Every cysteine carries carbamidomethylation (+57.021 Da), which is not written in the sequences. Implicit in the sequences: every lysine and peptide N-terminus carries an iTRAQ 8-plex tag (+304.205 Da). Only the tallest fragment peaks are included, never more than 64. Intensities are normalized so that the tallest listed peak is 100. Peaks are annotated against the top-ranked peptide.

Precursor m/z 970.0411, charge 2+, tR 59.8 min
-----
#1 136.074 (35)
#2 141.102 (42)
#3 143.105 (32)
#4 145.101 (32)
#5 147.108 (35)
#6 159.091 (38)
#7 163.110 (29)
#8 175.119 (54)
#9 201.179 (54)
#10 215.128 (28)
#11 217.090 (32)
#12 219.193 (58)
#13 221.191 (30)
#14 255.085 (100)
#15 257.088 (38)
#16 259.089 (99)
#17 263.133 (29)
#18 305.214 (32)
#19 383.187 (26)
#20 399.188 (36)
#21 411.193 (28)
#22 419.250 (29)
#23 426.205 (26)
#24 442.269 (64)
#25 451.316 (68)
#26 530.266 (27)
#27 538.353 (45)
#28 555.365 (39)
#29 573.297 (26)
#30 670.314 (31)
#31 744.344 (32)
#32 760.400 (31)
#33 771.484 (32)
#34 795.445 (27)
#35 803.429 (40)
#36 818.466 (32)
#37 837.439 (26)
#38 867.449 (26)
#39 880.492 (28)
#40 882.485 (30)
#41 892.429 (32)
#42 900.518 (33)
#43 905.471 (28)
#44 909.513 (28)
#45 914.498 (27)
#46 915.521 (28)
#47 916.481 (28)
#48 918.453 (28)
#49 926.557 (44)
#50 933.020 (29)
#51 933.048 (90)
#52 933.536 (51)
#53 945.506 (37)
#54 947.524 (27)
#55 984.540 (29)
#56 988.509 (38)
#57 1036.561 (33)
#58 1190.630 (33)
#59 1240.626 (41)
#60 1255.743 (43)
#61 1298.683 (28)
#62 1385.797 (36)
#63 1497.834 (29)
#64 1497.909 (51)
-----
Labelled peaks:
m/z 175.119: y1 +R
m/z 771.484: y7
m/z 900.518: y8 +E
m/z 1255.743: y11 +ELL
m/z 1497.834: y13 +LE
m/z 442.269: b1 +H
m/z 555.365: b2 +L
m/z 795.445: b4-H2O
m/z 305.214: tag ion
Ranked matches: {"HLEELLEELVAIAR": "90%"}
Modifications: only the fixed ones | Molecular formula: C80[13C]7H147N22[15N]O26 | Precursor mass error: -21.5 ppm | Bond coverage: 6 of 13 | Protein: 3-deoxy-8-phosphooctulonate synthase (Ahy_A04g017877, A0A445DCB5) | Position in protein: 260-273 | Observed mass: 1938.068 Da | Order not shown by the fragments: E4-L6, E8-A13

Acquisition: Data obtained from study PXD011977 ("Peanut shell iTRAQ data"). Taxon: Arachis hypogaea. Sample conditions: run type: fraction series; material: shell; extract: high-pH reversed-phase peptide fraction; itraq channels: mixed treatment conditions. The peptides come from proteins digested with trypsin. Instrument | TripleTOF 5600.